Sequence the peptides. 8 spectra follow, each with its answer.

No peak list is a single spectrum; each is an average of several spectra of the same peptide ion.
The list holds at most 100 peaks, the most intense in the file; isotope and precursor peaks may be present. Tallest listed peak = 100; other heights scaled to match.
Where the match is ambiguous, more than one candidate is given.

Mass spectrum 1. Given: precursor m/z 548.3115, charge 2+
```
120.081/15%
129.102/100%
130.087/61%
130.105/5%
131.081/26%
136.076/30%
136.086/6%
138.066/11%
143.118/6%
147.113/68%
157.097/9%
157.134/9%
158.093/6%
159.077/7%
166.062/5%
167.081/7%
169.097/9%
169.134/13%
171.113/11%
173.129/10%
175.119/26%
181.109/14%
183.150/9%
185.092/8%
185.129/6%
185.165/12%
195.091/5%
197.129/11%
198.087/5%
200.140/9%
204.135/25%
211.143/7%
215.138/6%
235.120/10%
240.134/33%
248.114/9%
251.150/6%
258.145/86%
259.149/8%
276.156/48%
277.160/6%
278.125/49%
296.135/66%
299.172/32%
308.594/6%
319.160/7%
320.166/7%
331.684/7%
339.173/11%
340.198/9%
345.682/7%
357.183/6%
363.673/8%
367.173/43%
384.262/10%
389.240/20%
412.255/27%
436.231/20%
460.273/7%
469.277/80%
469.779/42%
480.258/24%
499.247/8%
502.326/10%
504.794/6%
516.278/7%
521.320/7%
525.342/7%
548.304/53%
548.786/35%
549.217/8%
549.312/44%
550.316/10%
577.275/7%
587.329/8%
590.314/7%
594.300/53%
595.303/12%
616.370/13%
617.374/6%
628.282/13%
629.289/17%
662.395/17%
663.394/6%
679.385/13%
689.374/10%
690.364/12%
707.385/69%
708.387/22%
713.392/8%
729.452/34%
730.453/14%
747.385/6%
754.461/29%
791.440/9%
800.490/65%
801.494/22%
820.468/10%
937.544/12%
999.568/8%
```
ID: SAHALNLIEK
Match confidence: 99%
Molecular formula: C48H82N14O15
Intensity explained: 67%
Protein match: Putrescine aminotransferase (patA, P42588)
Residues the ladder does not order: none
What each peak is: [(129.102, "y(1)-H2O"), (130.087, "y(1)-NH3"), (130.105, "y(1)-H2O M+1"), (131.081, "a(2)"), (147.113, "y(1)"), (157.134, "int AL-CO"), (159.077, "b(2)"), (185.129, "int AL"), (258.145, "y(2)-H2O"), (259.149, "y(2)-H2O M+1"), (276.156, "y(2)"), (277.160, "y(2) M+1"), (278.125, "b(3)-H2O"), (296.135, "b(3)"), (299.172, "int ALN"), (339.173, "a(4)"), (345.682, "b(7)-NH3++"), (367.173, "b(4)"), (389.240, "y(3)"), (412.255, "int ALNL"), (436.231, "int HALN"), (460.273, "y(8)-H2O++"), (469.277, "y(8)++"), (469.779, "y(8)++ M+1"), (480.258, "b(5)"), (502.326, "y(4)"), (504.794, "y(9)++"), (548.304, "precursor++"), (577.275, "b(6)-NH3"), (594.300, "b(6)"), (595.303, "b(6) M+1"), (616.370, "y(5)"), (617.374, "y(5) M+1"), (679.385, "a(7)"), (689.374, "b(7)-H2O"), (690.364, "b(7)-NH3"), (707.385, "b(7)"), (708.387, "b(7) M+1"), (729.452, "y(6)"), (730.453, "y(6) M+1"), (800.490, "y(7)"), (801.494, "y(7) M+1"), (820.468, "b(8)"), (937.544, "y(8)")]

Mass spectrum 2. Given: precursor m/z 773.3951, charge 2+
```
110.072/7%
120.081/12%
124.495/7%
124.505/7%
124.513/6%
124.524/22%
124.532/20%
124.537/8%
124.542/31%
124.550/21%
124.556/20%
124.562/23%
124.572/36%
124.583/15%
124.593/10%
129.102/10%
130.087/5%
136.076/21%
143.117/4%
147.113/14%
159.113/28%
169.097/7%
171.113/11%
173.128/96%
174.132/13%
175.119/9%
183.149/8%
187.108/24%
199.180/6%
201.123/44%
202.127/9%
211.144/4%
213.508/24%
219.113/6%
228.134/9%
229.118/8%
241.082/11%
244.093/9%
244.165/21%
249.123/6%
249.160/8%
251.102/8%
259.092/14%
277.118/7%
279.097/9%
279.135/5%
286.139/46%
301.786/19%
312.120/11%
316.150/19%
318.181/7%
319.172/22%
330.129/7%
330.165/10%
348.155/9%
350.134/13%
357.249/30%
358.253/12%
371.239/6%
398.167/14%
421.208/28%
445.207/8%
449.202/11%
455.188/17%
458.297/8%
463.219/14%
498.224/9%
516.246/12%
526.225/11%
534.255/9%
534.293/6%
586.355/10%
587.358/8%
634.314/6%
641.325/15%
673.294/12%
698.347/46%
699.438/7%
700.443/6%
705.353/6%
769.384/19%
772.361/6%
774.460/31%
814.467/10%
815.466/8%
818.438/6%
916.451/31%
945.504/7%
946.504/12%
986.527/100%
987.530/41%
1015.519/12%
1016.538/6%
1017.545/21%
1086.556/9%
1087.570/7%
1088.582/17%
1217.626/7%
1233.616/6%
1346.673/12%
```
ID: SIEEAAMDLGATPLK
Match confidence: 99%
Molecular formula: C66H112N16O24S
Intensity explained: 20%
Protein match: Putrescine transport system permease protein PotI (potI, P0AFL1)
Residues the ladder does not order: S1-I2, E4-A5, G10-A11, P13-L14
What each peak is: [(129.102, "y(1)-H2O"), (130.087, "y(1)-NH3"), (147.113, "y(1)"), (173.128, "a(2)"), (174.132, "a(2) M+1"), (201.123, "b(2)"), (202.127, "b(2) M+1"), (330.165, "b(3)"), (357.249, "y(3)"), (358.253, "y(3) M+1"), (458.297, "y(4)"), (586.355, "y(6)"), (587.358, "y(6) M+1"), (699.438, "y(7)"), (700.443, "y(7) M+1"), (814.467, "y(8)"), (815.466, "y(8) M+1"), (945.504, "y(9)"), (1016.538, "y(10)")]

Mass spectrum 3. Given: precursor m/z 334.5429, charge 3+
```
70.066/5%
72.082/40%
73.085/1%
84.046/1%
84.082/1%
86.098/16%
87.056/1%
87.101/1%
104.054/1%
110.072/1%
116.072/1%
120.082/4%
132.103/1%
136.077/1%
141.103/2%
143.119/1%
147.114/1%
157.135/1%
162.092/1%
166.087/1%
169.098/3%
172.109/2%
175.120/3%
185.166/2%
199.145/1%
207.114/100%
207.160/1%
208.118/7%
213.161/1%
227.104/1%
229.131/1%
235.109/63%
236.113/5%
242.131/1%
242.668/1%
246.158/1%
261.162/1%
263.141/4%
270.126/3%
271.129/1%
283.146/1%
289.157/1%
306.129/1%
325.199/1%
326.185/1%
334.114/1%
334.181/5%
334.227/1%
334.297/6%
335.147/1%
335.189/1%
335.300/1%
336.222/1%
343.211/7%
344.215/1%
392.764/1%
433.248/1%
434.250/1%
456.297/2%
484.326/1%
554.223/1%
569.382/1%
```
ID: SFVVIIPAR
Match confidence: 99%
Molecular formula: C48H80N12O11
Intensity explained: 88%
Protein match: 3-deoxy-manno-octulosonate cytidylyltransferase (kdsB, P04951)
Residues the ladder does not order: S1-F2
What each peak is: [(70.066, "Imm-P"), (72.082, "Imm-V"), (73.085, "Imm-V M+1"), (86.098, "Imm-L/I"), (87.101, "Imm-L/I M+1"), (120.082, "Imm-F"), (141.103, "int PA-CO"), (169.098, "int PA"), (172.109, "y(3)++"), (175.120, "y(1)"), (185.166, "int VI-CO"), (199.145, "int VV"), (207.114, "a(2)"), (208.118, "a(2) M+1"), (213.161, "int VI"), (229.131, "y(2)-NH3"), (235.109, "b(2)"), (236.113, "b(2) M+1"), (246.158, "y(2)"), (325.199, "y(3)-H2O"), (326.185, "y(3)-NH3"), (343.211, "y(3)"), (344.215, "y(3) M+1"), (433.248, "b(4)"), (434.250, "b(4) M+1"), (456.297, "y(4)"), (569.382, "y(5)")]

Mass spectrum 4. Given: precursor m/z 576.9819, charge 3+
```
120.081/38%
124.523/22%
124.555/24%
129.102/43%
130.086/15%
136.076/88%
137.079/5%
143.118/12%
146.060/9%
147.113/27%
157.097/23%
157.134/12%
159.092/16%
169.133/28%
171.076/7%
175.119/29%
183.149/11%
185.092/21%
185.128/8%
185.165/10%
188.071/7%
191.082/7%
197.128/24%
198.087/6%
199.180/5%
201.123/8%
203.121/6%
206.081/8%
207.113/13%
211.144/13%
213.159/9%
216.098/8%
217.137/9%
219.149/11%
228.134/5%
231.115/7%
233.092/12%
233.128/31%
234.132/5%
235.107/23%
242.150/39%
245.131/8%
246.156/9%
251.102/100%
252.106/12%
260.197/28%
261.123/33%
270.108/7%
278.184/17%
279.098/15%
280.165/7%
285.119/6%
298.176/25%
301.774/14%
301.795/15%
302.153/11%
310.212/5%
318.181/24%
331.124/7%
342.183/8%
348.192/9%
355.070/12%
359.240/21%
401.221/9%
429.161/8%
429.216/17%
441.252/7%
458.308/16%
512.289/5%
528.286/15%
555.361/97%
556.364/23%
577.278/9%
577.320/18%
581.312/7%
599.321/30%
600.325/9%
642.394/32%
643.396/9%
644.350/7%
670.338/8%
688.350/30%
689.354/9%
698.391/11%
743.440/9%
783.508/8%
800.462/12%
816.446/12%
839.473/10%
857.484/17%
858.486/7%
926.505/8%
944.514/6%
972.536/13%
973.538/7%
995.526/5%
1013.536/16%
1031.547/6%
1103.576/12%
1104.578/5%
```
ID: SPLMVAVSSGGTSPVLAR
Match confidence: 99%
Molecular formula: C74H129N21O24S
Intensity explained: 35%
Protein match: Siroheme synthase (cysG, P0AEA8)
Residues the ladder does not order: S1-P2
What each peak is: [(157.097, "a(2)"), (175.119, "y(1)"), (185.092, "b(2)"), (198.087, "int GGT-H2O"), (216.098, "int GGT"), (246.156, "y(2)"), (278.184, "y(5)++"), (280.165, "b(3)-H2O"), (298.176, "b(3)"), (302.153, "int MVA"), (310.212, "int PVL"), (342.183, "int PLM"), (359.240, "y(3)"), (401.221, "a(4)"), (429.216, "b(4)"), (441.252, "int PLMV"), (458.308, "y(4)"), (512.289, "int PLMVA"), (528.286, "b(5)"), (555.361, "y(5)"), (556.364, "y(5) M+1"), (581.312, "b(6)-H2O"), (599.321, "b(6)"), (600.325, "b(6) M+1"), (642.394, "y(6)"), (643.396, "y(6) M+1"), (698.391, "b(7)"), (743.440, "y(7)"), (800.462, "y(8)"), (839.473, "y(9)-H2O"), (857.484, "y(9)"), (858.486, "y(9) M+1"), (926.505, "y(10)-H2O"), (944.514, "y(10)"), (1013.536, "y(11)-H2O"), (1031.547, "y(11)")]

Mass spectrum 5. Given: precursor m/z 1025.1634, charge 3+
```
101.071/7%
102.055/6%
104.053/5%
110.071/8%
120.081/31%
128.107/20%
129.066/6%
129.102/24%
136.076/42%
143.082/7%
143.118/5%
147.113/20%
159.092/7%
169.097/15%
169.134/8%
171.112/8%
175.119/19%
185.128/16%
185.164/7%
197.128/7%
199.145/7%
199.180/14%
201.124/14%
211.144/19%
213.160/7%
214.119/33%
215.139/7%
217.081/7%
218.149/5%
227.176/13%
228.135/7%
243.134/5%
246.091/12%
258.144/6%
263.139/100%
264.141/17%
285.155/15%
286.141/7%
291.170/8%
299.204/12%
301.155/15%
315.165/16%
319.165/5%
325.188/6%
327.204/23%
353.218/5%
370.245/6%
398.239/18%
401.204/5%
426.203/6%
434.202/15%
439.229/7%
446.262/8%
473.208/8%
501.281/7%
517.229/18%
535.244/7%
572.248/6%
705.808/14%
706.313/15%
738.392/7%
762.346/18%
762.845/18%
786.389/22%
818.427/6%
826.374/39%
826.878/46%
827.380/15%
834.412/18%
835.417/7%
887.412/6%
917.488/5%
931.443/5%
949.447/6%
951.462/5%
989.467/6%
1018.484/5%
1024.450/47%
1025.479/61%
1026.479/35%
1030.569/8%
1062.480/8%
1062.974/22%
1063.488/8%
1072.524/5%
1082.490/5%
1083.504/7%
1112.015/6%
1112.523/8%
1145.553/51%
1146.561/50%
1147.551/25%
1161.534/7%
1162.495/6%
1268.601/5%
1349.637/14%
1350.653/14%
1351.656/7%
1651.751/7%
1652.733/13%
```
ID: RGQDDAIMEEHQIQPIDM[Oxidation]VVVNLYPF
Match confidence: 90%
Molecular formula: C135H209N35O43S2
Intensity explained: 33%
Protein match: Bifunctional purine biosynthesis protein PurH (purH, P15639)
Residues the ladder does not order: R1-D5, A6-M8, E9-Q12, P15-I16, D17-M18, V21-L23, P25-F26
What each peak is: [(101.071, "Imm-Q"), (102.055, "Imm-E"), (104.053, "Imm-M"), (110.071, "Imm-H"), (120.081, "Imm-F"), (136.076, "Imm-Y"), (263.139, "y(2)"), (264.141, "y(2) M+1"), (327.204, "int VNL"), (426.203, "y(3)"), (473.208, "int PIDM[Oxidation]"), (572.248, "b(5)"), (705.808, "b(12)++"), (706.313, "b(12)++ M+1"), (762.346, "b(13)++"), (762.845, "b(13)++ M+1"), (826.374, "b(14)++"), (826.878, "b(14)++ M+1"), (827.380, "b(14)++ M+2"), (887.412, "b(8)"), (931.443, "b(16)++"), (1062.480, "b(18)++"), (1112.015, "b(19)++"), (1112.523, "b(19)++ M+1"), (1161.534, "b(20)++"), (1651.751, "b(14)"), (1652.733, "b(14) M+1")]

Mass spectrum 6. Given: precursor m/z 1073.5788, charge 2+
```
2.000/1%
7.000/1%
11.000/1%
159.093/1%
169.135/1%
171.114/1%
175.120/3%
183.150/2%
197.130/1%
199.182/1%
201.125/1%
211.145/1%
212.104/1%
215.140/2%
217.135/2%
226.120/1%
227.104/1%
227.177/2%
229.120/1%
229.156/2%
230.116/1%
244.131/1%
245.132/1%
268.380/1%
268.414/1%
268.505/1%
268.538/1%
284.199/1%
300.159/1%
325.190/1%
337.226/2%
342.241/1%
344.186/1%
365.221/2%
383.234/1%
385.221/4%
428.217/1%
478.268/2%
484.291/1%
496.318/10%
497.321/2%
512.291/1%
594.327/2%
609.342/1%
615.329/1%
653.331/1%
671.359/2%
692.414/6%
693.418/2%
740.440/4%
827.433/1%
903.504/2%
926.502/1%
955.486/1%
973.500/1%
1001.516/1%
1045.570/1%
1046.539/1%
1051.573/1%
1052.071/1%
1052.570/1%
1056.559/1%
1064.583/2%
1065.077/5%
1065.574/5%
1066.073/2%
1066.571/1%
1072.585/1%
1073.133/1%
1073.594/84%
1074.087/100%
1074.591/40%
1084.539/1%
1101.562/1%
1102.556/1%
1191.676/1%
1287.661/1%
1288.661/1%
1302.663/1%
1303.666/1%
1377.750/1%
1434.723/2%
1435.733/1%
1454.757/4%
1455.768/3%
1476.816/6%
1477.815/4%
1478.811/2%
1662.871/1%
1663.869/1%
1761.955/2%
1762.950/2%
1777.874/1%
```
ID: RIDVADVGETVLADTVGFIR
Match confidence: 90%
Molecular formula: C94H156N26O31
Intensity explained: 77%
Protein match: GTPase HflX (hflX, P25519)
Residues the ladder does not order: R1-D3, A5-D6, G8-E9, T10-D14, T15-I19
What each peak is: [(175.120, "y(1)"), (284.199, "int VLA"), (300.159, "int LAD"), (385.221, "b(3)"), (484.291, "b(4)"), (653.331, "b(6)-NH3"), (692.414, "y(6)"), (693.418, "y(6) M+1"), (955.486, "b(9)"), (1064.583, "precursor-H2O++"), (1065.077, "precursor-NH3++"), (1065.574, "precursor-NH3++ M+1"), (1066.073, "precursor-NH3++ M+2"), (1066.571, "precursor-NH3++ M+3"), (1073.594, "precursor++"), (1074.087, "precursor++ M+1"), (1074.591, "precursor++ M+2"), (1191.676, "y(11)"), (1377.750, "y(13)"), (1454.757, "b(14)"), (1455.768, "b(14) M+1"), (1476.816, "y(14)"), (1477.815, "y(14) M+1"), (1478.811, "y(14) M+2"), (1662.871, "y(16)"), (1663.869, "y(16) M+1"), (1761.955, "y(17)"), (1762.950, "y(17) M+1")]

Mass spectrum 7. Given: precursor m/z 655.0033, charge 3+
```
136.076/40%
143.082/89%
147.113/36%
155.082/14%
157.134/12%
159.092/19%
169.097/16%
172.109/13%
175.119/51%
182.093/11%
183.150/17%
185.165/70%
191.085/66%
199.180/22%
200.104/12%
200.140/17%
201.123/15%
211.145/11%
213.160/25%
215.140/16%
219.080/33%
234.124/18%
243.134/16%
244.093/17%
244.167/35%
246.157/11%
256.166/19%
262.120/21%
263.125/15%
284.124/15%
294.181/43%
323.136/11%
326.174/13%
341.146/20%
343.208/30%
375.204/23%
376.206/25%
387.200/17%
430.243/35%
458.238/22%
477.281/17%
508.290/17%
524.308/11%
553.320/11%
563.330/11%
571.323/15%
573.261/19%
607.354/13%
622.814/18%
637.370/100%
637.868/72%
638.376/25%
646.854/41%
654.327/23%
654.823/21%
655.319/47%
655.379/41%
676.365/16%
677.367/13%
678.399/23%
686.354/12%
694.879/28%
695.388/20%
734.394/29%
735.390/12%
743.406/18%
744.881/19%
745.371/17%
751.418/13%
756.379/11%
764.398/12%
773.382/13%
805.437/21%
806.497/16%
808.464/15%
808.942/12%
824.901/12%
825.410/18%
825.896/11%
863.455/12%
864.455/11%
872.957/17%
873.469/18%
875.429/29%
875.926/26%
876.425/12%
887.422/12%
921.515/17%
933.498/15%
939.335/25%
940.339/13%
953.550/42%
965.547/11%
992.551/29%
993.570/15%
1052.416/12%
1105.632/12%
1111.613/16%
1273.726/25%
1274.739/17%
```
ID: SMENIDPALADKAVGYLR
Match confidence: 99%
Molecular formula: C85H139N23O28S
Intensity explained: 33%
Protein match: Multidrug resistance protein MdtK (mdtK, P37340)
Residues the ladder does not order: S1-M2, E3-N4, P7-A8, G15-L17
What each peak is: [(136.076, "Imm-Y"), (175.119, "y(1)"), (191.085, "a(2)"), (219.080, "b(2)"), (256.166, "int ALA"), (284.124, "int DPA"), (326.174, "int IDP"), (508.290, "y(4)"), (553.320, "y(10)++"), (607.354, "y(5)"), (637.370, "y(12)++"), (637.868, "y(12)++ M+1"), (638.376, "y(12)++ M+2"), (678.399, "y(6)"), (686.354, "y(13)-NH3++"), (694.879, "y(13)++"), (695.388, "y(13)++ M+1"), (751.418, "y(14)++"), (806.497, "y(7)"), (872.957, "y(16)++"), (873.469, "y(16)++ M+1"), (921.515, "y(8)"), (992.551, "y(9)"), (993.570, "y(9) M+1"), (1105.632, "y(10)"), (1273.726, "y(12)"), (1274.739, "y(12) M+1")]

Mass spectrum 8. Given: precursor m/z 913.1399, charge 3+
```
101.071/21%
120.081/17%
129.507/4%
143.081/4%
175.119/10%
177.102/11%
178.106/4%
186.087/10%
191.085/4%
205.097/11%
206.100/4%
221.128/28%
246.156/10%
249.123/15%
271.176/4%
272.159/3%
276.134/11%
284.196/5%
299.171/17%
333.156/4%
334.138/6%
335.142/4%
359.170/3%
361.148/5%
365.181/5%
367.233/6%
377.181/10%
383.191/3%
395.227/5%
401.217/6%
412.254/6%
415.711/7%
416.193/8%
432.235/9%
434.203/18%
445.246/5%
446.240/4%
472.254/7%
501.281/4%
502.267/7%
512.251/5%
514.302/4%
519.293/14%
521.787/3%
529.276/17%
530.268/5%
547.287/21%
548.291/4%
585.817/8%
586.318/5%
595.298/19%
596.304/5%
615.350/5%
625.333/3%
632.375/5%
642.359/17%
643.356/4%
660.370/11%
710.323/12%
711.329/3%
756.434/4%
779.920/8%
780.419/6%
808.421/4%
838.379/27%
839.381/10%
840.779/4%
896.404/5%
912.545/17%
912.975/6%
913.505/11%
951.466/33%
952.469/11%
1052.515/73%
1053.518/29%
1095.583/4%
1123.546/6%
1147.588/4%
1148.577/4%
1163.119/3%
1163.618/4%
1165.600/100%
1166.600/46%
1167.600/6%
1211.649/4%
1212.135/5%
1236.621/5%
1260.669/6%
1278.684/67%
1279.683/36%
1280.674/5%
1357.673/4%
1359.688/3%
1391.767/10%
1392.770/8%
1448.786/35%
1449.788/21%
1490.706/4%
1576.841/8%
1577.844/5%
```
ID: SMPPPSSGGIHIVQILNILENFDMK
Match confidence: 90%
Molecular formula: C122H197N31O36S2
Intensity explained: 8%
Protein match: Glutathione hydrolase proenzyme (ggt, P18956)
Residues the ladder does not order: S1-P3, P5-I12, V13-I15, N17-K25
What each peak is: [(101.071, "Imm-Q"), (120.081, "Imm-F"), (191.085, "a(2)"), (779.920, "y(13)-H2O++"), (780.419, "y(13)-H2O++ M+1"), (1123.546, "y(9)"), (1163.119, "y(21)++"), (1163.618, "y(21)++ M+1"), (1211.649, "y(22)++"), (1212.135, "y(22)++ M+1"), (1236.621, "y(10)"), (1576.841, "y(13)"), (1577.844, "y(13) M+1")]

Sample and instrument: The sample derives from Escherichia coli. Fragmentation by HCD.